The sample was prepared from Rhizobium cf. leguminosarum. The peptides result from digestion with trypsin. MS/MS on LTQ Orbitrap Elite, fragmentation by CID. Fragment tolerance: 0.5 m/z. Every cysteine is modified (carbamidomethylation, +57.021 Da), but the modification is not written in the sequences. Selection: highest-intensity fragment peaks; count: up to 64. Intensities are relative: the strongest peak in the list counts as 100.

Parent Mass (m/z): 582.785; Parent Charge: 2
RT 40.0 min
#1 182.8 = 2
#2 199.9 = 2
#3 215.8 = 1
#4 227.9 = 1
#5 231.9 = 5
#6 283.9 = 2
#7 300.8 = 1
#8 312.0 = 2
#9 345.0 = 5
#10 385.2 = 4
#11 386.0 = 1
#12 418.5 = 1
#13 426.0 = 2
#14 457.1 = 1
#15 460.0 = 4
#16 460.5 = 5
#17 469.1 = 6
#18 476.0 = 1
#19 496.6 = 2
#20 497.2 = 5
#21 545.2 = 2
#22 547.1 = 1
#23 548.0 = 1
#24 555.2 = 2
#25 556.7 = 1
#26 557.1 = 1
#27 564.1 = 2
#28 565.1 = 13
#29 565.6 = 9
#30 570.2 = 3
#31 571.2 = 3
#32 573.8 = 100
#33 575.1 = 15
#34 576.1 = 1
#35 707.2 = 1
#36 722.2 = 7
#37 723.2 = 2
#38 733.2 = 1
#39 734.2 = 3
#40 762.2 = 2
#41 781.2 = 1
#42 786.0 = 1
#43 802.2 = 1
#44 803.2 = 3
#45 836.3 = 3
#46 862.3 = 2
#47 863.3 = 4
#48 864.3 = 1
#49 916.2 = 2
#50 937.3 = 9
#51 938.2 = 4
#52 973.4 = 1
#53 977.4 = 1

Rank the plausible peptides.
QVTNFDDIGR
How sure: 0.99

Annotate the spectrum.
y2 (231.9) | y3 (345.0) | y4 (460.0) | y8^2 (469.1) | prec-H2O^2 (573.8) | y5 (575.1) | y5 isotope (576.1) | y6 (722.2) | y6 isotope (723.2) | b7-NH3 (803.2) | y7 (836.3) | y8 (937.3) | y8 isotope (938.2)